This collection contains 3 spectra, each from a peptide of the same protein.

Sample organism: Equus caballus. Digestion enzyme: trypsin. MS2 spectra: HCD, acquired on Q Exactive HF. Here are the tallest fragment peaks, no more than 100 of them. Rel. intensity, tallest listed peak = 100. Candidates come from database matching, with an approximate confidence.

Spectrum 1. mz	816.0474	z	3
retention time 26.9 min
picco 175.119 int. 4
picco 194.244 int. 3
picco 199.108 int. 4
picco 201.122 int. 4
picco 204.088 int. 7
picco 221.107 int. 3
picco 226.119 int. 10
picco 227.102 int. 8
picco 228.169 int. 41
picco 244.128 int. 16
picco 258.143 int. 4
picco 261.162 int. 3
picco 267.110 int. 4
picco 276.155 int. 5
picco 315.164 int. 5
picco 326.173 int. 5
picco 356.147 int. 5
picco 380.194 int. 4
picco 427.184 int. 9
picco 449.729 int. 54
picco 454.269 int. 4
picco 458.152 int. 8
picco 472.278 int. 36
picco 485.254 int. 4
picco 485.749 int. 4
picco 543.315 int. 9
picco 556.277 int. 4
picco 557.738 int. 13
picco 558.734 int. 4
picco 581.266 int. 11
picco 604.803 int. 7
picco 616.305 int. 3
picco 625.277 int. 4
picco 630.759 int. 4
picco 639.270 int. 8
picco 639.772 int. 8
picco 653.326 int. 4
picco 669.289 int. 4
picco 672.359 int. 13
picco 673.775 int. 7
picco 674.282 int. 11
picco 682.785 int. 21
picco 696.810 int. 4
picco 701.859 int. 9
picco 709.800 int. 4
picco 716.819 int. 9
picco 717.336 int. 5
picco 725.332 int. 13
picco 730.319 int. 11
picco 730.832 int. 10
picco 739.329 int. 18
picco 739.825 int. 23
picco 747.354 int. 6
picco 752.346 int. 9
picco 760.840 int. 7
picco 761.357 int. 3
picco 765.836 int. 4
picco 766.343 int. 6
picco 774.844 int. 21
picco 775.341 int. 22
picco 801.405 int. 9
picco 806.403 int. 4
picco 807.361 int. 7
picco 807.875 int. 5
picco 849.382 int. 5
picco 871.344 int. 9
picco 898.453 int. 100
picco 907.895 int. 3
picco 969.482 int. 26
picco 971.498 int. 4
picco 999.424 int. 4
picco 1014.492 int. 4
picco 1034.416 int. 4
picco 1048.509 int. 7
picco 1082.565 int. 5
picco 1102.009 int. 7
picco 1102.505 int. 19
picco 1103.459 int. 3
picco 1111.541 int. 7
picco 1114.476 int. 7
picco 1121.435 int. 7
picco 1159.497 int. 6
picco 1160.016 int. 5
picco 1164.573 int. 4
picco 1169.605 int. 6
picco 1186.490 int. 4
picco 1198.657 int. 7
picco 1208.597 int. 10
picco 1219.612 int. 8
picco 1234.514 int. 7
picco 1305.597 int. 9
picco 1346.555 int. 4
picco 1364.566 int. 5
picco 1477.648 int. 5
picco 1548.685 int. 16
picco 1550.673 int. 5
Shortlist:
  KDPEREDEDYSLAPEEAPVEK	0.99
Annotated peaks:
898.45	y8+
449.73	y8++
472.28	y4+
969.48	y9+
739.83	b12++ M+1
775.34	b13++ M+1
774.84	b13++
682.79	b11++
1102.51	y19++ M+1
739.33	b12++
244.13	b2+
1548.69	b13+
672.36	y6+
557.74	b9++
674.28	b11-H2O++ M+1
730.32	b12-H2O++
226.12	b2-H2O+
427.18	b7-NH3++
543.32	y5+
801.41	y7+
227.10	b2-NH3+
639.77	b10++ M+1
639.27	b10++
1102.01	y19++
673.78	b11-H2O++
1114.48	b9+
766.34	b13-NH3++
1169.61	y11+
356.15	internal PEE
276.16	y2+
1364.57	b11+
326.17	internal PVE
1082.57	y10+
1477.65	b12+
765.84	b13-H2O++
1346.56	b11-H2O+
454.27	y4-H2O+
485.25	y9++
630.76	b10-NH3++
258.14	y2-H2O+

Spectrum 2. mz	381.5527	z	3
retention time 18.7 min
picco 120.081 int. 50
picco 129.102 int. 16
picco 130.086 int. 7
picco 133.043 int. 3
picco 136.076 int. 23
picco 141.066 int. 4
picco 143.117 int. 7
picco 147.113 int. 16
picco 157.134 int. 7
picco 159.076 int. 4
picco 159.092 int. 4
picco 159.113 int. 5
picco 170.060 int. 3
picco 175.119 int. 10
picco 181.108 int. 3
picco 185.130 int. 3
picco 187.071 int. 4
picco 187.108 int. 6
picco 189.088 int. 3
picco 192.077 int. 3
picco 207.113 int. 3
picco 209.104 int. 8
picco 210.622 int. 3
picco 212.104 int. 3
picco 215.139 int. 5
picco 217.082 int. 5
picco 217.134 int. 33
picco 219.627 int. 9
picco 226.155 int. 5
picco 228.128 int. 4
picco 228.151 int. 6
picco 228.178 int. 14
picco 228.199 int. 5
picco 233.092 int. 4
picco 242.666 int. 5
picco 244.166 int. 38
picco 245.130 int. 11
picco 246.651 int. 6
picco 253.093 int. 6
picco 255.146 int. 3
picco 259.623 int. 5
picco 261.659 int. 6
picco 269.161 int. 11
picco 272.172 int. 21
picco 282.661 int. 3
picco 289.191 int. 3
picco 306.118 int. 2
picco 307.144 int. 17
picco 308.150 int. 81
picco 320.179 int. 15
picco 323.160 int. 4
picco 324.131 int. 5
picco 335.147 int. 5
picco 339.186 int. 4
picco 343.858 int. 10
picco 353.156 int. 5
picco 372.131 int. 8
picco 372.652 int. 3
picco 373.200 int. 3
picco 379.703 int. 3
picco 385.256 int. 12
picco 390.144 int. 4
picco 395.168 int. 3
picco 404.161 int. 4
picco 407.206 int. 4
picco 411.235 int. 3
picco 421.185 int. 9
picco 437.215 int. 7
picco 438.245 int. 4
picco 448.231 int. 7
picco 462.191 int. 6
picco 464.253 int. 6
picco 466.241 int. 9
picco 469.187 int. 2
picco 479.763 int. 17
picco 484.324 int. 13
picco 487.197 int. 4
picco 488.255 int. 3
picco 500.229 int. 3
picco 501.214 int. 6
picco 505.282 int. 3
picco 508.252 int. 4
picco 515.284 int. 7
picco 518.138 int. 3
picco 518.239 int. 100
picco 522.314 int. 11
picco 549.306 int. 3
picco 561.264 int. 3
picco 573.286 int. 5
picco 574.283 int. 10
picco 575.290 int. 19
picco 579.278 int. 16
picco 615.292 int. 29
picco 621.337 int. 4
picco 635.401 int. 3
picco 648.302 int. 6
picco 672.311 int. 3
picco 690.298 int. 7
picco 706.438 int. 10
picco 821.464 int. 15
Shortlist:
  IAHDALHIPR	0.99
Annotated peaks:
272.17	y2+
479.76	y8++
821.46	y7+
320.18	y8+++
385.26	y3+
522.31	y4+
175.12	y1+
706.44	y6+
343.86	y9+++
515.28	y9++
157.13	a2+
437.22	b4+
261.66	y4++
508.25	b5+
621.34	b6+
635.40	y5+
411.24	y7++
255.15	y2-NH3+
379.70	b7++
185.13	b2+

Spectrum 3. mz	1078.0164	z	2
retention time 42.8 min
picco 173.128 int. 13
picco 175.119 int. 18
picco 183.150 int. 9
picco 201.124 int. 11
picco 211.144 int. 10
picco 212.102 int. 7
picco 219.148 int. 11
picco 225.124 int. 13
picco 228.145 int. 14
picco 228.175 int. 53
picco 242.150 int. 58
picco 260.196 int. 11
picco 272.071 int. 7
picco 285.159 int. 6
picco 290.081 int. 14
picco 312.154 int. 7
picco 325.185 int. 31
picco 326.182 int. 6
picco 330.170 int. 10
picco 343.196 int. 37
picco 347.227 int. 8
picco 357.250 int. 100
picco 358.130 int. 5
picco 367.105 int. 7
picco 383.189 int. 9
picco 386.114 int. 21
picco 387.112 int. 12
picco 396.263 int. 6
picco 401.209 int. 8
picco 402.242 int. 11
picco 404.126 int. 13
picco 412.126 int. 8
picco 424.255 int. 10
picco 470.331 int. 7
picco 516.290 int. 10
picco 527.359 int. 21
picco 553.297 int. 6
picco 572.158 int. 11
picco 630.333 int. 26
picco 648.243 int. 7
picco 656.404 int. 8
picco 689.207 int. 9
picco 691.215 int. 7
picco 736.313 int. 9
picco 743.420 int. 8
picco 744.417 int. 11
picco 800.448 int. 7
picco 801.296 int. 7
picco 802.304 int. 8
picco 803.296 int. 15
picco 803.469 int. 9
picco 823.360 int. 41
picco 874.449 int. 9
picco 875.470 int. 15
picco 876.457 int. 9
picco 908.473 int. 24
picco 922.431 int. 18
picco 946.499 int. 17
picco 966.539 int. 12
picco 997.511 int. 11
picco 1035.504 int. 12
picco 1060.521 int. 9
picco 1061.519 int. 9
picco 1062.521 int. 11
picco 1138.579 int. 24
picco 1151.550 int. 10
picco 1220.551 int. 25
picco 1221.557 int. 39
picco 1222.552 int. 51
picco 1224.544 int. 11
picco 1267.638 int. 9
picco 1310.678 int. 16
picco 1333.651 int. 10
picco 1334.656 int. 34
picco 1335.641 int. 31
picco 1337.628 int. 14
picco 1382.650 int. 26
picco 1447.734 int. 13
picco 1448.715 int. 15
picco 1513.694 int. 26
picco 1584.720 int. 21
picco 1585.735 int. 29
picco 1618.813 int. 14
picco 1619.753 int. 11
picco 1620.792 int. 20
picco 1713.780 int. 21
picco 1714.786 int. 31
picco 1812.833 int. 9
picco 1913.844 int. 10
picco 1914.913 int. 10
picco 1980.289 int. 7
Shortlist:
  LQTVEAMDEGDYFEGIPLK	0.99
Annotated peaks:
357.25	y3+
242.15	b2+
343.20	b3+
325.19	b3-H2O+
1714.79	y15+ M+1
1585.74	y14+ M+1
1382.65	y12+
1513.69	y13+
1138.58	y10+
1713.78	y15+
527.36	y5+
1584.72	y14+
225.12	b2-NH3+
966.54	y8+
260.20	y2+
424.26	b4-H2O+
1812.83	y16+
803.47	y7+
1267.64	y11+
656.40	y6+
470.33	y4+
553.30	b5-H2O+
Probable second peptide in the scan: EC[+57.0215]NMGNLIC[+57.0215]DAMINNNLR, charge 2, m/z 1076.47; its peaks: y1+ 175.12, b2+ 290.08, b3+ 404.13, y4+ 516.29, y5+ 630.33, y6+ 743.42, y9+ 1060.52, y10+ 1220.55

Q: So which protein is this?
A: Calmin (CLMN, A0A5F5PTQ3).

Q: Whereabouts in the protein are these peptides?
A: IAHDALHIPR (253-262), LQTVEAMDEGDYFEGIPLK (551-569), KDPEREDEDYSLAPEEAPVEK (639-659).

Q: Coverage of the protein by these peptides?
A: Residues covered: 50; residues in the protein: 1073; coverage: 5%.